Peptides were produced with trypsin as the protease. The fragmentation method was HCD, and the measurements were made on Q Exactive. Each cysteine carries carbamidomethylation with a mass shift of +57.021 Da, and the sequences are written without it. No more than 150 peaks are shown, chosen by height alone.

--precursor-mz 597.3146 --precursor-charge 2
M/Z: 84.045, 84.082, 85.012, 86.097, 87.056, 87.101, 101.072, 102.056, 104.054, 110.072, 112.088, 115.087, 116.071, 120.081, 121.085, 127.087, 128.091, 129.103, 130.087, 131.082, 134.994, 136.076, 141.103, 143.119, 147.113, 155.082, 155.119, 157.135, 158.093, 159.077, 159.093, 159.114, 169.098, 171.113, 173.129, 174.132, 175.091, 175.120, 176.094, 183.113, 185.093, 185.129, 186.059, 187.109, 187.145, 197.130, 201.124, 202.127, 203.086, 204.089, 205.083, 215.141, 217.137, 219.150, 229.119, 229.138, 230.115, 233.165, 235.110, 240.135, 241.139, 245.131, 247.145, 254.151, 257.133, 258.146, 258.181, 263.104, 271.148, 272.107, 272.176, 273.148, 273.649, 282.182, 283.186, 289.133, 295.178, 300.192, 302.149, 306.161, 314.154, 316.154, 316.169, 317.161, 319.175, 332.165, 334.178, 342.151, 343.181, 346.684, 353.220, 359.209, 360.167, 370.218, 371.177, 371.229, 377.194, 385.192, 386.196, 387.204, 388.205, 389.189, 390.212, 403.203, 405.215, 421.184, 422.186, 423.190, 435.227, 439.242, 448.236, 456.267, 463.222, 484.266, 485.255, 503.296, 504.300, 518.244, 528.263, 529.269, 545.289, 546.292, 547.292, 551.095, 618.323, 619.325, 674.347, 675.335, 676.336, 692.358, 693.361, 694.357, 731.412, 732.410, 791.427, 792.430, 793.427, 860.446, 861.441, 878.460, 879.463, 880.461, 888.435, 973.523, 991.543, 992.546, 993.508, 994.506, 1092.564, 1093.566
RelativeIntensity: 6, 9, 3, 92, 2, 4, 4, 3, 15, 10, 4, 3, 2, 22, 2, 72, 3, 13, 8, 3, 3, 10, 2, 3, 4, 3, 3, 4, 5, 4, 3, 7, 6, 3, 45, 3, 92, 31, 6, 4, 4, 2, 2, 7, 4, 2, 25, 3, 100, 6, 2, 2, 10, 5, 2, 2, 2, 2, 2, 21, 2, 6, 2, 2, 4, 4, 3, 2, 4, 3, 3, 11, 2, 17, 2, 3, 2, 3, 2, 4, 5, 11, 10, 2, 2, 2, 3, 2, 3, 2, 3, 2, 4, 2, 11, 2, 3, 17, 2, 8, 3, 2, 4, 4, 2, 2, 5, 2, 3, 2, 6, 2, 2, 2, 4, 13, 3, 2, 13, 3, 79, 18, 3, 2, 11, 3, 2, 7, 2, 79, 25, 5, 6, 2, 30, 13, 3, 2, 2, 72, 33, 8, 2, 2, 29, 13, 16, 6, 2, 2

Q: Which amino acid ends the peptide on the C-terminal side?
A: R (arginine).

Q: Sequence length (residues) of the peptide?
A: Number of residues: 11.

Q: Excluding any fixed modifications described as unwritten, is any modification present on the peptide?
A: Nope.

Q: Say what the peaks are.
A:
175.120 y1 +R
306.161 y2 +M
377.194 y3 +A
448.236 y4 +A
545.289 y5 +P
273.148 y5++
692.358 y6 +F
346.684 y6++
791.427 y7 +V
878.460 y8 +S
991.543 y9 +L
203.086 b2 +AM
316.169 b3 +L
403.203 b4 +S
158.093 y1-NH3
289.133 y2-NH3
528.263 y5-NH3
675.335 y6-NH3
860.446 y8-H2O
385.192 b4-H2O
484.266 b5-H2O
175.091 a2
141.103 internal-PA-CO
159.114 internal-SV-CO
169.098 internal-PA
173.129 internal-LS-CO
183.113 internal-LS-H2O
187.109 internal-SV
201.124 internal-LS
217.137 internal-ML-CO
219.150 internal-VF-CO
240.135 internal-PAA
245.131 internal-ML
247.145 internal-VF
282.182 internal-LSV-H2O
300.192 internal-LSV
314.154 internal-MLS-H2O
332.165 internal-MLS
334.178 internal-SVF
371.177 internal-PAAM
387.204 internal-FPAA
86.097 imm. L/I
104.054 imm. M
112.088 imm. R-NH3
120.081 imm. F
87.101 imm. L/I iso1
121.085 imm. F iso1
174.132 internal-LS-CO iso1
176.094 a2 iso1
202.127 internal-LS iso1
204.089 b2 iso1
241.139 internal-PAA iso1
273.649 y5++ iso1
283.186 internal-LSV-H2O iso1
386.196 b4-H2O iso1
388.205 internal-FPAA iso1
529.269 y5-NH3 iso1
546.292 y5 iso1
547.292 y5 iso2
676.336 y6-NH3 iso1
693.361 y6 iso1
792.430 y7 iso1
793.427 y7 iso2
879.463 y8 iso1
880.461 y8 iso2
992.546 y9 iso1

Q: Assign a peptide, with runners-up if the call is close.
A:
1. AMLSVFPAAMR	0.99

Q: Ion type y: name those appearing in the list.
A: y1, y2, y3, y4, y5, y6, y7, y8 and y9.

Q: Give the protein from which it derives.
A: Sulfate adenylyltransferase (sat, Q1Q354, Kuenenia stuttgartiensis), residues 256 to 266; the same sequence is also encoded elsewhere (other genes: 1).